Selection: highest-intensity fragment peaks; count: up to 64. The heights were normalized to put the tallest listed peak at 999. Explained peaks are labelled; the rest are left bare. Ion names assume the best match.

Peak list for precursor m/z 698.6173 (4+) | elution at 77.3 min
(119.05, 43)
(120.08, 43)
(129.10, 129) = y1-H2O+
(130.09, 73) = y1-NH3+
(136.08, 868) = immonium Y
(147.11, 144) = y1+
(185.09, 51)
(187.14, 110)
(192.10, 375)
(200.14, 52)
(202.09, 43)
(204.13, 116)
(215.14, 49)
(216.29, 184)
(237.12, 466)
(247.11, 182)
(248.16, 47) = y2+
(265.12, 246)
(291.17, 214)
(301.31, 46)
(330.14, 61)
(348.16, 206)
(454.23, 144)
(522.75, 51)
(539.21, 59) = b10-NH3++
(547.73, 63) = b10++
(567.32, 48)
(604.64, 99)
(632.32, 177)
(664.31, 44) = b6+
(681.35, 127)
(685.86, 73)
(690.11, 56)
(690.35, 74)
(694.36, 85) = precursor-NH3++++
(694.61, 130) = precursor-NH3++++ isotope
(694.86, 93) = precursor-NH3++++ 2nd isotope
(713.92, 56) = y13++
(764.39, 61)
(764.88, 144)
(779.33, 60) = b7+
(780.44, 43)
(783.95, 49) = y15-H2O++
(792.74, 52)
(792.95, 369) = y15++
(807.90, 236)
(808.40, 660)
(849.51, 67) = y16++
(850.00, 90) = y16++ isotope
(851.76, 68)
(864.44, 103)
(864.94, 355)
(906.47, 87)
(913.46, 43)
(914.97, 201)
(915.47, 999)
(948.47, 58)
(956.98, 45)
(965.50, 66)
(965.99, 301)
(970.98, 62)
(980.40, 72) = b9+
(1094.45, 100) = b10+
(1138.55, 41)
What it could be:
#1 AGSRYEDSNNLGTSHLLRLASSLTTK - 90%
Modified residues: none
Calculated mass: 2790.4260 Da
Error: +5.0 ppm
Share of listed intensity explained: 27%
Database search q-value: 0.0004
Protein match: Cytochrome b-c1 complex subunit 2, mitochondrial (Uqcrc2, Q9DB77)
Order not fixed by the main ion series: A1-E6, S8-N9, G12-T13, S14-T24

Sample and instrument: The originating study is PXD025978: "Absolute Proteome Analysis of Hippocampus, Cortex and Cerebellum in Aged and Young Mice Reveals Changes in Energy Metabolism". The sample is from Mus musculus. Experimental condition: strain: C57BL/10J; extract: SDS lysate, MED FASP LysC and trypsin digest. Proteins were digested with trypsin. Instrument: Q Exactive HF; fragmentation: HCD.